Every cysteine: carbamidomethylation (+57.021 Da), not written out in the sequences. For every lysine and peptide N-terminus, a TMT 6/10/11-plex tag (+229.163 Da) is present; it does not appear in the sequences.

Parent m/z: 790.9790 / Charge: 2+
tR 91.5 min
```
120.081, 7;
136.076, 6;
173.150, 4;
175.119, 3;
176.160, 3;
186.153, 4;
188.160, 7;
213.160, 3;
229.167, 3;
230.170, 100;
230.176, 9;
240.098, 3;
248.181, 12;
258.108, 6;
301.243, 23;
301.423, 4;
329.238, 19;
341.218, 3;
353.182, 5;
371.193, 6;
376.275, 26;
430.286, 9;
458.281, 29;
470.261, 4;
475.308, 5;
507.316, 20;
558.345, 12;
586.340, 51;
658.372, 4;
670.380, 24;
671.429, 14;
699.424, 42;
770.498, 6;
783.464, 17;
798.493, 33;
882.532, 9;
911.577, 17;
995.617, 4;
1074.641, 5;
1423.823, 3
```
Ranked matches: {"VEQLVLYMK": 0.99}
Mods: only the fixed ones; Formula: C68[13C]8H127N13[15N]2O18S; Calculated monoisotopic mass: 1579.9413 Da; Precursor error: +1.3 ppm; Backbone bonds with an ion: 8 of 8; Source protein: Serine/threonine-protein kinase ULK2 (Ulk2, Q9QY01); Position in protein: 883-891; Precursor neutral mass: 1579.943 Da; Order not shown by the fragments: none
Labelled peaks:
136.076 imm. Y
213.160 int LV
230.170 tag ion
240.098 int EQ-H2O
258.108 int EQ
301.243 a1
329.238 b1
341.218 int QLV
353.182 int EQL-H2O
371.193 int EQL
376.275 y1
430.286 a2
458.281 b2
470.261 int EQLV
507.316 y2
558.345 a3
586.340 b3
670.380 y3
671.429 a4
699.424 b4
770.498 a5
783.464 y4
798.493 b5
882.532 y5
911.577 b6
995.617 y6
1074.641 b7

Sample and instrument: Biological source: Mus musculus. Sample details: run type: fraction series; material: hippocampus; time: 12 months of age; extract: RIPA-insoluble fraction (8 M urea, 2% SDS); tmt mix: wild type and N40K transgenic; fraction: 32. The proteins were cleaved with trypsin. Fragmentation was carried out by HCD, with Q Exactive HF as the instrument.